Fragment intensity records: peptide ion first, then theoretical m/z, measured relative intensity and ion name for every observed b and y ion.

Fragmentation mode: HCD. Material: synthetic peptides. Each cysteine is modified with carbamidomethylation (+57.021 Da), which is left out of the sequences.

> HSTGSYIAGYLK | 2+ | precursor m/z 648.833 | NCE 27
1159.599 : 84 (y11)
1150.553 : 16 (b11)
1072.567 : 84 (y10)
1037.469 : 31 (b10)
971.520 : 28 (y9)
914.498 : 6 (y8)
874.405 : 27 (b9)
827.466 : 6 (y7)
817.384 : 9 (b8)
746.347 : 12 (b7)
664.403 : 8 (y6)
633.263 : 8 (b6)
551.319 : 22 (y5)
519.238 : 4 (b10^2)
480.282 : 22 (y4)
470.199 : 3 (b5)
437.706 : 11 (b9^2)
423.260 : 8 (y3)
409.196 : 6 (b8^2)
383.167 : 2 (b4)
373.677 : 3 (b7^2)
326.146 : 4 (b3)
260.197 : 29 (y2)
225.098 : 100 (b2)
147.113 : 27 (y1)

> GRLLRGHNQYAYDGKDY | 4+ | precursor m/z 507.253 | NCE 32
994.415 : 1 (y8)
831.352 : 8 (y7)
801.400 : 1 (b14^2)
772.889 : 2 (b13^2)
760.315 : 16 (y6)
715.376 : 1 (b12^2)
633.844 : 29 (b11^2)
615.643 : 1 (b16^3)
598.326 : 28 (b10^2)
597.251 : 22 (y5)
516.794 : 100 (b9^2)
482.225 : 18 (y4)
452.765 : 33 (b8^2)
425.203 : 5 (y3)
422.899 : 5 (b11^3)
416.180 : 12 (y7^2)
399.220 : 12 (b10^3)
395.743 : 20 (b7^2)
380.661 : 5 (y6^2)
344.865 : 68 (b9^3)
302.179 : 11 (b8^3)
297.108 : 8 (y2)
182.081 : 12 (y1)

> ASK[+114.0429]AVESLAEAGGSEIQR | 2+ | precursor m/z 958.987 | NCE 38
1516.760 : 48 (y15)
1445.723 : 56 (y14)
1346.655 : 100 (y13)
1217.612 : 90 (y12)
1130.580 : 44 (y11)
1017.496 : 89 (y10)
946.459 : 49 (y9)
817.416 : 78 (y8)
746.379 : 47 (y7)
700.362 : 4 (b6)
689.358 : 14 (y6)
632.336 : 6 (y5)
586.301 : 3 (b11^2)
571.320 : 9 (b5)
545.304 : 5 (y4)
472.251 : 23 (b4)
416.262 : 22 (y3)
401.214 : 36 (b3)
303.178 : 11 (y2)
175.119 : 36 (y1)

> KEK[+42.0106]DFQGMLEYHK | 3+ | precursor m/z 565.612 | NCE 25
1248.593 : 2 (b10)
1119.550 : 2 (b9)
1006.466 : 21 (b8)
1005.482 : 4 (y8)
877.424 : 100 (y7)
875.426 : 53 (b7)
820.402 : 22 (y6)
818.404 : 13 (b6)
783.867 : 17 (y12^2)
774.861 : 16 (b12^2)
719.345 : 5 (y11^2)
690.346 : 54 (b5)
689.362 : 79 (y5)
634.292 : 4 (y10^2)
624.800 : 3 (b10^2)
576.779 : 9 (y9^2)
576.278 : 47 (y4)
560.279 : 54 (b9^2)
543.277 : 52 (b4)
503.737 : 9 (b8^2)
503.245 : 5 (y8^2)
447.235 : 19 (y3)
439.215 : 31 (y7^2)
438.217 : 37 (b7^2)
428.250 : 6 (b3)
410.705 : 15 (y6^2)
409.706 : 18 (b6^2)
345.676 : 13 (b5^2)
345.184 : 24 (y5^2)
288.642 : 2 (y4^2)
284.172 : 12 (y2)
272.142 : 3 (b4^2)
147.113 : 8 (y1)

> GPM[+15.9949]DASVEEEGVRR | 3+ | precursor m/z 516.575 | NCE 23
697.322 : 80 (y12^2)
687.304 : 2 (b13^2)
623.805 : 100 (y11^2)
575.213 : 2 (b6)
566.291 : 40 (y10^2)
530.773 : 53 (y9^2)
488.181 : 8 (b5)
487.257 : 11 (y8^2)
437.723 : 6 (y7^2)
417.144 : 10 (b4)
373.201 : 7 (y6^2)
308.680 : 5 (y5^2)
302.117 : 6 (b3)
244.159 : 4 (y4^2)
175.119 : 4 (y1)
155.081 : 16 (b2)

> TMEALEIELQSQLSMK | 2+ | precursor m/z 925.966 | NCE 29
1489.793 : 15 (y13)
1418.756 : 18 (y12)
1305.672 : 65 (y11)
1176.629 : 100 (y10)
1063.545 : 79 (y9)
934.503 : 36 (y8)
917.428 : 13 (b8)
821.419 : 37 (y7)
693.360 : 46 (y6)
675.302 : 18 (b6)
478.269 : 11 (y4)
433.175 : 44 (b4)
365.185 : 18 (y3)
362.138 : 19 (b3)
233.095 : 36 (b2)

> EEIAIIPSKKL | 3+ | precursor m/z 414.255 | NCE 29
869.582 : 3 (y8)
798.545 : 4 (y7)
685.461 : 15 (y6)
572.377 : 100 (y5)
556.298 : 5 (b5)
491.837 : 5 (y9^2)
475.324 : 8 (y4)
443.214 : 19 (b4)
435.295 : 24 (y8^2)
399.776 : 4 (y7^2)
388.292 : 6 (y3)
372.177 : 7 (b3)
343.234 : 19 (y6^2)
286.692 : 35 (y5^2)
260.197 : 9 (y2)
259.092 : 9 (b2)
132.102 : 2 (y1)

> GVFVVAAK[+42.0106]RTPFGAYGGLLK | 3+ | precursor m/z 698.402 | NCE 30
1123.615 : 3 (y11)
1071.631 : 3 (b10)
1022.567 : 13 (y10)
970.583 : 2 (b9)
969.054 : 18 (y18^2)
925.514 : 5 (y9)
895.520 : 30 (y17^2)
845.986 : 100 (y16^2)
814.482 : 2 (b8)
796.451 : 82 (y15^2)
778.446 : 8 (y8)
760.933 : 34 (y14^2)
725.414 : 14 (y13^2)
721.424 : 2 (y7)
650.387 : 5 (y6)
644.377 : 3 (b7)
640.362 : 8 (y12^2)
573.340 : 3 (b6)
511.787 : 4 (y10^2)
502.302 : 7 (b5)
487.324 : 5 (y5)
430.302 : 2 (y4)
403.234 : 23 (b4)
304.166 : 43 (b3)
260.197 : 7 (y2)
157.097 : 7 (b2)
147.113 : 5 (y1)

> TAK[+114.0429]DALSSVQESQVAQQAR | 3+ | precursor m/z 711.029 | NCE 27
1244.612 : 4 (b11)
1144.571 : 21 (y10)
1115.569 : 9 (b10)
1016.512 : 37 (y9)
987.511 : 17 (b9)
888.442 : 28 (b8)
887.469 : 47 (y8)
815.408 : 6 (b15^2)
801.410 : 18 (b7)
800.437 : 29 (y7)
779.889 : 8 (b14^2)
765.897 : 5 (y14^2)
714.378 : 21 (b6)
672.379 : 57 (y6)
666.326 : 8 (b12^2)
622.810 : 12 (b11^2)
601.294 : 8 (b5)
573.310 : 100 (y5)
572.789 : 8 (y10^2)
558.288 : 4 (b10^2)
530.257 : 5 (b4)
502.273 : 31 (y4)
494.259 : 4 (b9^2)
444.238 : 3 (y8^2)
415.230 : 10 (b3)
374.215 : 16 (y3)
287.159 : 4 (y5^2)
246.156 : 11 (y2)
175.119 : 13 (y1)
173.092 : 7 (b2)

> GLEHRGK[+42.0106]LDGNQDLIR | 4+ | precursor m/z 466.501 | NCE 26
1048.553 : 2 (b9)
933.526 : 2 (b8)
820.442 : 6 (b7)
731.855 : 18 (b13^2)
674.342 : 11 (b12^2)
644.373 : 9 (y5)
610.313 : 89 (b11^2)
593.315 : 4 (b5)
553.291 : 67 (b10^2)
524.780 : 75 (b9^2)
516.314 : 77 (y4)
467.267 : 23 (b8^2)
449.897 : 1 (b12^3)
410.725 : 23 (b7^2)
407.211 : 9 (b11^3)
401.287 : 79 (y3)
369.196 : 4 (b10^3)
350.189 : 2 (b9^3)
322.690 : 3 (y5^2)
288.203 : 100 (y2)
201.147 : 5 (y3^2)
175.119 : 48 (y1)
171.113 : 6 (b2)

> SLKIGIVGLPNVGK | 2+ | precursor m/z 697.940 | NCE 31
1066.662 : 53 (y11)
953.578 : 100 (y10)
896.556 : 20 (y9)
881.582 : 16 (b9)
783.472 : 65 (y8)
711.476 : 14 (b7)
684.404 : 50 (y7)
627.382 : 16 (y6)
612.408 : 23 (b6)
597.882 : 47 (y12^2)
514.298 : 95 (y5)
499.324 : 18 (b5)
442.302 : 66 (b4)
417.246 : 7 (y4)
329.218 : 20 (b3)
204.134 : 28 (y2)
201.123 : 35 (b2)
147.113 : 51 (y1)

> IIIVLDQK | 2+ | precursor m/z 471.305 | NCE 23
828.519 : 8 (y7)
715.435 : 100 (y6)
602.351 : 24 (y5)
503.282 : 12 (y4)
439.328 : 3 (b4)
414.763 : 2 (y7^2)
390.198 : 4 (y3)
358.221 : 5 (y6^2)
340.259 : 7 (b3)
275.171 : 5 (y2)
227.175 : 38 (b2)
147.113 : 1 (y1)

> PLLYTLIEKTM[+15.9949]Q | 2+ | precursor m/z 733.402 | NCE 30
1368.744 : 2 (y11)
1255.660 : 15 (y10)
1172.693 : 2 (b10)
1142.576 : 22 (y9)
979.513 : 29 (y8)
943.550 : 2 (b8)
878.465 : 20 (y7)
765.381 : 29 (y6)
660.368 : 1 (b11^2)
652.297 : 29 (y5)
588.339 : 10 (b5)
523.254 : 22 (y4)
487.292 : 14 (b4)
395.159 : 9 (y3)
324.228 : 62 (b3)
294.112 : 9 (y2)
211.144 : 100 (b2)
147.076 : 9 (y1)

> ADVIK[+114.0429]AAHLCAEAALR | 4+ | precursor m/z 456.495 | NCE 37
1182.605 : 7 (y11)
1040.531 : 6 (y9)
903.472 : 25 (y8)
790.388 : 38 (y7)
712.875 : 11 (y12^2)
630.357 : 29 (y6)
591.806 : 7 (y11^2)
559.320 : 24 (y5)
556.287 : 8 (y10^2)
520.769 : 16 (y9^2)
430.277 : 100 (y4)
371.194 : 6 (y10^3)
359.240 : 68 (y3)
288.203 : 37 (y2)
286.140 : 39 (b3)
187.071 : 33 (b2)
175.119 : 75 (y1)